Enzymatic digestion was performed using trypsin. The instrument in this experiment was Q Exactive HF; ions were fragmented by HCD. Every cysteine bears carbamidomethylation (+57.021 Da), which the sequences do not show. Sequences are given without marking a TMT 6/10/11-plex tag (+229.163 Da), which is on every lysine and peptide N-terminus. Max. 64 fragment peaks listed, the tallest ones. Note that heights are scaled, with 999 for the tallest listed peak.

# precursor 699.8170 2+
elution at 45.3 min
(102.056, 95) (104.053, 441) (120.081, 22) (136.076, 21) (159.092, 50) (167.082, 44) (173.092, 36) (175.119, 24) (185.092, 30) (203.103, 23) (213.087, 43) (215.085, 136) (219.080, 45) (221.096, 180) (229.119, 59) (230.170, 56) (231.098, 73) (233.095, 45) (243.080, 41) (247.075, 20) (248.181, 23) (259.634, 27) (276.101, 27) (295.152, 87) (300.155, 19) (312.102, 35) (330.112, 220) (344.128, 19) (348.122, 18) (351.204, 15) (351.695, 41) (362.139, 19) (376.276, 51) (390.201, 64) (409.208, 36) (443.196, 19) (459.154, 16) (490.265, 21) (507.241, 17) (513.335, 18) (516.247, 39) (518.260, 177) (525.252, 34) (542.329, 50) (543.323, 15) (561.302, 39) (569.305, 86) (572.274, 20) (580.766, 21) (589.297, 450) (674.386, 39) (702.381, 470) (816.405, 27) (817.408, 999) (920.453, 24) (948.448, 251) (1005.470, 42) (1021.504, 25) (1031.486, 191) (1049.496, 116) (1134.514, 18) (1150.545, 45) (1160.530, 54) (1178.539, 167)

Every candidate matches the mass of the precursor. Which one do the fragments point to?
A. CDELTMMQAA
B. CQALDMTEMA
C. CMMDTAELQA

B
Totals of matched b and y ions: 1 for A, 9 for B and 1 for C.

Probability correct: 99%
Identified fragments: 102.056: Imm-E, 104.053: Imm-M, 203.103: int TE-28, 213.087: int TE-18, 215.085: int MT-18, 219.080: int DM-28, 221.096: y2, 229.119: int LD, 230.170: intact tag, 231.098: int TE, 233.095: int MT, 247.075: int DM, 300.155: int ALD, 330.112: int DMT-18, 344.128: int MTE-18, 348.122: int DMT, 362.139: int MTE, 390.201: b1, 490.265: a2, 518.260: b2, 561.302: a3, 572.274: b3-17, 589.297: b3, 674.386: a4, 702.381: b4, 817.408: b5, 920.453: a6, 948.448: b6, 1021.504: a7, 1031.486: b7-18, 1049.496: b7, 1150.545: a8, 1160.530: b8-18, 1178.539: b8